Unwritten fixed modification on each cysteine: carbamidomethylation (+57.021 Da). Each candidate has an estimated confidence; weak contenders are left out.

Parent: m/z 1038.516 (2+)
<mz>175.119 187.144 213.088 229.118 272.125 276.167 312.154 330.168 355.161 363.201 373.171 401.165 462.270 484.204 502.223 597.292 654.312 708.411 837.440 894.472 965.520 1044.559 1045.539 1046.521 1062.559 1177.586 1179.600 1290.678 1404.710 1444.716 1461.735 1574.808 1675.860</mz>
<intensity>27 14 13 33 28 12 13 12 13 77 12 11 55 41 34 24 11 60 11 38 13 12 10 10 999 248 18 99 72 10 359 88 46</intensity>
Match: GDVETLGNLDPAGEFVVSTR
Conf.: confident, 99%
Mods: none
Molecular formula: C89H142N24O33
Bonds covered: 16 of 19
Neutral mass: 2075.017 Da
Termini: one end was not made by the enzyme
Residues the ladder does not order: G1-V3, F15-V16
Peak labels: 175.119 = y1 +R, 276.167 = y2 +T, 363.201 = y3 +S, 462.270 = y4 +V, 708.411 = y6 +FV, 837.440 = y7 +E, 894.472 = y8 +G, 965.520 = y9 +A, 1062.559 = y10 +P, 1177.586 = y11 +D, 1290.678 = y12 +L, 1404.710 = y13 +N, 1461.735 = y14 +G, 1574.808 = y15 +L, 1675.860 = y16 +T, 272.125 = b3 +GDV, 401.165 = b4 +E, 502.223 = b5 +T, 1044.559 = y10-H2O, 1045.539 = y10-NH3, 1444.716 = y14-NH3, 484.204 = b5-H2O, 597.292 = b6-H2O, 654.312 = b7-H2O, 373.171 = a4, 213.088 = int(DP), 229.118 = int(VE), 312.154 = int(VET-H2O), 330.168 = int(VET), 355.161 = int(PAGE)

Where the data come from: Species in the dataset: Spodoptera frugiperda and Trichoplusia ni. Recorded for this sample: strain: High Five; material: cells; extract: tryptic peptides, high pH reversed-phase prefractionated; method: MaxQuant Andromeda peak list, HCD FTMS. Proteolytic enzyme: trypsin. The peak lists were processed by MaxQuant, which moves fragments of known charge to their 1+ m/z.